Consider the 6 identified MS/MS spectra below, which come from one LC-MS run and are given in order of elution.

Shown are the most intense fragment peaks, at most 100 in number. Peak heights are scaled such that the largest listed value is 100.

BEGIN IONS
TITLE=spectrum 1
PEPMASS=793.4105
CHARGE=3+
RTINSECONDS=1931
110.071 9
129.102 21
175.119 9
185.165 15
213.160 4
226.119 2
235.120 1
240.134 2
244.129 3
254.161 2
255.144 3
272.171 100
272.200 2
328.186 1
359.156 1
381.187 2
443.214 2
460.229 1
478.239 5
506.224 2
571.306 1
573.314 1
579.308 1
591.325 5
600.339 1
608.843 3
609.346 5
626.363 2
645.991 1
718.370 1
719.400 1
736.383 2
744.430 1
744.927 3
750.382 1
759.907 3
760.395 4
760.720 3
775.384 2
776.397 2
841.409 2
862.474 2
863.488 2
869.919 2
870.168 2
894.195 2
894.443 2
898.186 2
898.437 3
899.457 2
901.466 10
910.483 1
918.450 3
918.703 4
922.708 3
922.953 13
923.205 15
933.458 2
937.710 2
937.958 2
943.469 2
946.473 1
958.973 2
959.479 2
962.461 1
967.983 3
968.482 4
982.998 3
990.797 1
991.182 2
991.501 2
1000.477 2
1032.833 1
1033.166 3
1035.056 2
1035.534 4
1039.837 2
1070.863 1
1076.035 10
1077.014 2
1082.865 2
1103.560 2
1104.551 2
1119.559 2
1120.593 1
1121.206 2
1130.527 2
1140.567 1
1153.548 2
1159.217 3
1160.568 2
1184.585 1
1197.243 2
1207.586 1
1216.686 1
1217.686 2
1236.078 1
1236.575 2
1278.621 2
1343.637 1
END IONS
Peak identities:
y1+ +R	175.119
y9++	579.308
y12++ +TFL	759.907
y15++ +PAD	901.466
y16++ +Y	982.998
y18++ +GE	1076.035
y7-NH3+	946.473
b16-H2O++	894.443
ID: VKGEYPADTFLPPFENRLER
Estimated probability: 90%
Modifications: none
Chemical formula: C109H164N28O32
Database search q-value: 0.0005
Observed mass: 2377.210 Da

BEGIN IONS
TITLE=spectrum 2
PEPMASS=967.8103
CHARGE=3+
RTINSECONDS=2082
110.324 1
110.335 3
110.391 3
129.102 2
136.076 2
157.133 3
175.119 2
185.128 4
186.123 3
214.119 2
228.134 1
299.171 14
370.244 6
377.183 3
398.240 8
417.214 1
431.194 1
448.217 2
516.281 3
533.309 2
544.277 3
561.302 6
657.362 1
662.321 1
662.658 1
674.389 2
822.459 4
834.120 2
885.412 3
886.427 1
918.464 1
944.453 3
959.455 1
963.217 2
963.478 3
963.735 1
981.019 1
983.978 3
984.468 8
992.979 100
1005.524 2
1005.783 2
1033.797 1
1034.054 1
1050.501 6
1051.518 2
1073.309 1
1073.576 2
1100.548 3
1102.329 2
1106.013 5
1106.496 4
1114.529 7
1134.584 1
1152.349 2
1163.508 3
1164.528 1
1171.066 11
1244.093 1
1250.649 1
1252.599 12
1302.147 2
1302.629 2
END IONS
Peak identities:
y1+ +R	175.119
y7+	822.459
y9+ +YD	1100.548
y16++	944.453
y17++ +P	992.979
y18++ +D	1050.501
y19++ +Q	1114.529
y20++ +I	1171.066
y21++ +Y	1252.599
b2+ +AL	185.128
b3+ +N	299.171
b4+ +V	398.240
b5+ +Y	561.302
b6+ +I	674.389
y17-H2O++	983.978
y17-NH3++	984.468
y19-NH3++	1106.013
y21-NH3++	1244.093
b5-NH3+	544.277
b6-NH3+	657.362
a2+	157.133
a4+	370.244
a5+	533.309
int. NV-CO	186.123
int. NV	214.119
int. LN	228.134
int. NVY	377.183
int. YAVN	448.217
Imm-Y	136.076
ID: ALNVYIQDPPYAVNQDYDAVSFSRR
Estimated probability: 90%
Modifications: none
Chemical formula: C130H193N35O41
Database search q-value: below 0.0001
Observed mass: 2900.409 Da

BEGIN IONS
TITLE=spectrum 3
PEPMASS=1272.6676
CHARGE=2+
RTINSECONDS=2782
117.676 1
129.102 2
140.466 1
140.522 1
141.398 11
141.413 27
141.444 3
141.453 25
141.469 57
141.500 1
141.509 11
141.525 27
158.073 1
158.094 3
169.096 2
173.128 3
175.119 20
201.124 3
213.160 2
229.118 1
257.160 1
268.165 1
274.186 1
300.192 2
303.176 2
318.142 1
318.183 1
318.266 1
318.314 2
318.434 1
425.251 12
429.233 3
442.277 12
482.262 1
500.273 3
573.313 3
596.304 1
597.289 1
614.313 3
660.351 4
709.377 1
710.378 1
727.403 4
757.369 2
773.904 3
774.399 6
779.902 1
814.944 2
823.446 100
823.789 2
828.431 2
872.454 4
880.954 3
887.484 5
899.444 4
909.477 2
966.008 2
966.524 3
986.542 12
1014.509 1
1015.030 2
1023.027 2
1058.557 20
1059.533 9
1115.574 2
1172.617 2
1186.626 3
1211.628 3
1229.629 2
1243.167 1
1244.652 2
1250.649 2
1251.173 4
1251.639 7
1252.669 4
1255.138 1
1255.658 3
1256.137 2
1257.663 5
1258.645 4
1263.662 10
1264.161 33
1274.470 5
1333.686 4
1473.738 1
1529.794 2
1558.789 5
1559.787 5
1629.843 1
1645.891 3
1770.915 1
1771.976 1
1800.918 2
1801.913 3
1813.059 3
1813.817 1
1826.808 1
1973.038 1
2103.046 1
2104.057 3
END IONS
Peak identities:
y1+ +R	175.119
y2+ +V	274.186
y4+ +PA	442.277
y5+ +M	573.313
y6+ +S	660.351
y7+ +N	774.399
y8+ +L	887.484
y9+ +V	986.542
y10+ +E	1115.574
y11+ +A	1186.626
y12+ +F	1333.686
y14++ +GR	773.904
y15+ +V	1645.891
y15++	823.446
y16++ +D	880.954
y17++ +G	909.477
y18++ +I	966.008
y19++ +N	1023.027
y20++ +A	1058.557
y22++ +VE	1172.617
b2+ +SI	201.124
b3+ +V	300.192
b4+ +E	429.233
b5+ +A	500.273
b6+ +N	614.313
b7+ +I	727.403
b9+ +GD	899.444
b12+ +VGR	1211.628
b15+ +FAE	1558.789
b15++	779.902
b17+ +VL	1770.915
b20+ +NSM	2103.046
y1-NH3+	158.094
y2-NH3+	257.160
y4-NH3+	425.251
y7-NH3+	757.369
y14-NH3+	1529.794
y15-NH3++	814.944
y16-NH3++	872.454
y17-NH3+	1800.918
y19-NH3++	1014.509
b5-H2O+	482.262
b6-H2O+	596.304
b6-NH3+	597.289
b7-H2O+	709.377
b7-NH3+	710.378
a2+	173.128
precursor-H2O++	1263.662
precursor-NH3++	1264.161
int. PA	169.096
int. IV	213.160
int. VE	229.118
int. PAV	268.165
b15+ M+1	1559.787
y17-NH3+ M+1	1801.913
b20+ M+1	2104.057
ID: SIVEANIGDVGRFAEVLNSMPAVR
Estimated probability: 99%
Modifications: none
Chemical formula: C110H182N32O35S
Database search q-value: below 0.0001
Observed mass: 2543.321 Da

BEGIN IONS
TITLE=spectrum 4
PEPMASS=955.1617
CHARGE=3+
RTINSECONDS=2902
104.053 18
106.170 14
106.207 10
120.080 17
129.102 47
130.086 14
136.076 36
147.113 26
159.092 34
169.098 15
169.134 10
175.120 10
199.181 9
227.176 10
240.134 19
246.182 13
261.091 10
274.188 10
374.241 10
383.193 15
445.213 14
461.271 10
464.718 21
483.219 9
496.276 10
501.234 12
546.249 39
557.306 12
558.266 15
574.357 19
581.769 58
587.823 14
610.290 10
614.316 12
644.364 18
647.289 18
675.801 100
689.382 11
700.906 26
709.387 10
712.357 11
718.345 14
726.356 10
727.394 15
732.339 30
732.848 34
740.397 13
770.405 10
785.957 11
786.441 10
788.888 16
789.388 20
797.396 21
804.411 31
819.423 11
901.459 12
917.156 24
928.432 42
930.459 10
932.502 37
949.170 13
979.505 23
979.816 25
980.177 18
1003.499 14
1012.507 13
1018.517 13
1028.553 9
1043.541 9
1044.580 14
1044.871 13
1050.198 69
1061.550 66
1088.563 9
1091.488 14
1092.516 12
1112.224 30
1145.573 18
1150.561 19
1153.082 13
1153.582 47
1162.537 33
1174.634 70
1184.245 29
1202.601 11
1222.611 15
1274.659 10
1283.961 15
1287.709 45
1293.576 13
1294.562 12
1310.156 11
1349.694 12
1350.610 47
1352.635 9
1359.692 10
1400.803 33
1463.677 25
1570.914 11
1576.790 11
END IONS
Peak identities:
y1+ +K	147.113
y2+ +V	246.182
y4+ +GA	374.241
y5+ +S	461.271
y6+ +L	574.357
y7+ +D	689.382
y8+ +D	804.411
y9+ +K	932.502
y10+ +E	1061.550
y11+ +L	1174.634
y11++	587.823
y12+ +L	1287.709
y12++	644.364
y13+ +L	1400.803
y13++	700.906
y15+ +GI	1570.914
y15++	785.957
b5+	558.266
b7+ +PA	726.356
b8+ +A	797.396
b9+ +M	928.432
b9++	464.718
b10+ +Y	1091.488
b10++	546.249
b11+ +A	1162.537
b11++	581.769
b12+ +M	1293.576
b12++	647.289
b13+ +G	1350.610
b13++	675.801
b14+ +I	1463.677
b14++	732.339
b15++ +L	788.888
b21++	1145.573
y1-H2O+	129.102
y1-NH3+	130.086
y10-H2O+	1043.541
precursor-H2O+++	949.170
int. PA	169.098
int. IL-CO	199.181
int. IL	227.176
int. PAA	240.134
Imm-M	104.053
Imm-Y	136.076
b15++ M+1	789.388
ID: DASRQPAAMYAMGILLLEKDDLSGAVK
Estimated probability: 99%
Modifications: none
Chemical formula: C124H207N33O40S2
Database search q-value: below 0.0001
Observed mass: 2862.463 Da

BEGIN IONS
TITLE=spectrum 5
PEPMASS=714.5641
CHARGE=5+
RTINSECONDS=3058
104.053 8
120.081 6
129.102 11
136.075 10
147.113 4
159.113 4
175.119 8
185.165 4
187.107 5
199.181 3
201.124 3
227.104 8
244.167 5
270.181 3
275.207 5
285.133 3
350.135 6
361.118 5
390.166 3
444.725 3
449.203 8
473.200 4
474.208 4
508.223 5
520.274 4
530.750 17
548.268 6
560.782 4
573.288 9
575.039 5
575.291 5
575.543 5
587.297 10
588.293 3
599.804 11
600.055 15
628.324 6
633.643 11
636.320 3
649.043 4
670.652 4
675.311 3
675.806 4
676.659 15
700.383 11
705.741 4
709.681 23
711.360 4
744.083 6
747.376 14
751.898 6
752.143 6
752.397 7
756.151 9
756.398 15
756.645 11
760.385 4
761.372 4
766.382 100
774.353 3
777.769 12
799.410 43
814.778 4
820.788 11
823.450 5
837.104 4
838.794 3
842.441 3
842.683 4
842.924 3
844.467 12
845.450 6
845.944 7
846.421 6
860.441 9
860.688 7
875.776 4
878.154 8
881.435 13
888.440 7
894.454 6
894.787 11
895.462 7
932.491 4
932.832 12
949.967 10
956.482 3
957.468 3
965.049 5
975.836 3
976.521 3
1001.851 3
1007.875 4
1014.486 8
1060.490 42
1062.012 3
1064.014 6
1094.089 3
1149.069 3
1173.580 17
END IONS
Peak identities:
y1+ +R	175.119
y4+ +SMD	508.223
y5+ +K	636.320
y16++	881.435
y17++ +H	949.967
y17+++	633.643
y18++ +E	1014.486
y18+++	676.659
y19++ +V	1064.014
y19+++	709.681
y20+++ +L	747.376
y21++ +G	1149.069
y21+++	766.382
y22+++ +V	799.410
y23+++ +I	837.104
y25+++ +GD	894.454
b4+	474.208
b5+ +I	587.297
b6+ +L	700.383
b8+ +GM	888.440
b8++	444.725
b10+ +GD	1060.490
b10++	530.750
b11+ +I	1173.580
y7-H2O+	760.385
y7-NH3+	761.372
b17-H2O++	895.462
int. IVG	270.181
int. GMGD	361.118
Imm-M	104.053
y25+++ M+1	894.787
ID: MADRILGMGDIVGLVEHAAARIDEEQAAKSMDR
Estimated probability: 90%
Modifications: none
Chemical formula: C148H250N46O50S3
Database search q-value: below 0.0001
Observed mass: 3567.784 Da

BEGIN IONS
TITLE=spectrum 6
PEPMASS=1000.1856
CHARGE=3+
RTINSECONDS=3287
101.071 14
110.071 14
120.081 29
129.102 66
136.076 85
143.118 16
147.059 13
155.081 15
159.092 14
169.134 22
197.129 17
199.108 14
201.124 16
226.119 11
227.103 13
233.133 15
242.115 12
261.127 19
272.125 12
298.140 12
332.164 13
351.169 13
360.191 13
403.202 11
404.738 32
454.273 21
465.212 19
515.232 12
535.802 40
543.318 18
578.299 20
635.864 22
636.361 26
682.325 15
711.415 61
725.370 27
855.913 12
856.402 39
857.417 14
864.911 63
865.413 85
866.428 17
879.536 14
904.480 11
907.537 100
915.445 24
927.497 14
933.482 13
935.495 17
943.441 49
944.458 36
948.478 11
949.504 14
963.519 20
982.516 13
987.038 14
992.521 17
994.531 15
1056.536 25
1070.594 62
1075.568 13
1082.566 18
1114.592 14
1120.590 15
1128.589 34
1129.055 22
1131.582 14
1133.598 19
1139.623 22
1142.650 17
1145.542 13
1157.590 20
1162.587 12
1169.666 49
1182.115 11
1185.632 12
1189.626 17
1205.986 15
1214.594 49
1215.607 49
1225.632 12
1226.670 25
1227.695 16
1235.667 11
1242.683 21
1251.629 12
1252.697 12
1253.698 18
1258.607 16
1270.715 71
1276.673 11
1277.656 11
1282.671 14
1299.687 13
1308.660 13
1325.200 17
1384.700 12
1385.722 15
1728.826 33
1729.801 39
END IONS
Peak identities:
y3+ +TCK	351.169
y4+ +N	465.212
y5+ +L	578.299
y6+ +F	725.370
y7+ +M	856.402
y8+ +S	943.441
y9+ +L	1056.536
y10+ +T	1157.590
y11+ +G	1214.594
y13+ +GL	1384.700
y17+	1728.826
y17++	864.911
y18++ +T	915.445
b7+	711.415
b8++ +P	404.738
b9+ +V	907.537
b9++	454.273
b10+ +Y	1070.594
b10++	535.802
b11+ +V	1169.666
b12+ +T	1270.715
b12++	635.864
y17-H2O++	855.913
b12-H2O+	1252.697
b12-NH3+	1253.698
b23-H2O++	1128.589
b23-NH3++	1129.055
a2+	129.102
int. PG	155.081
int. PV-CO	169.134
int. PV	197.129
int. TP	199.108
int. VT	201.124
int. PGS	242.115
int. LSM	332.164
int. PVY	360.191
int. PGSCGL	515.232
Imm-F	120.081
Imm-Y	136.076
b12++ M+1	636.361
y17++ M+1	865.413
y11+ M+1	1215.607
ID: GVRLDGLPVYVTPGSCGLGTLSMFLNTCK
Estimated probability: 90%
Modifications: none
Chemical formula: C132H216N34O39S3
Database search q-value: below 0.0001
Observed mass: 2997.535 Da

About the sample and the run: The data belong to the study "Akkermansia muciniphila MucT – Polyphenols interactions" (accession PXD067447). The specimen is from Akkermansia muciniphila ATCC BAA-835. Experimental condition: strain: MucT (ATCC BAA-835); material: cells; medium: basal medium; treatment: vehicle control; time: 12 h. Digested with trypsin. Acquisition: HCD on Orbitrap Exploris 480.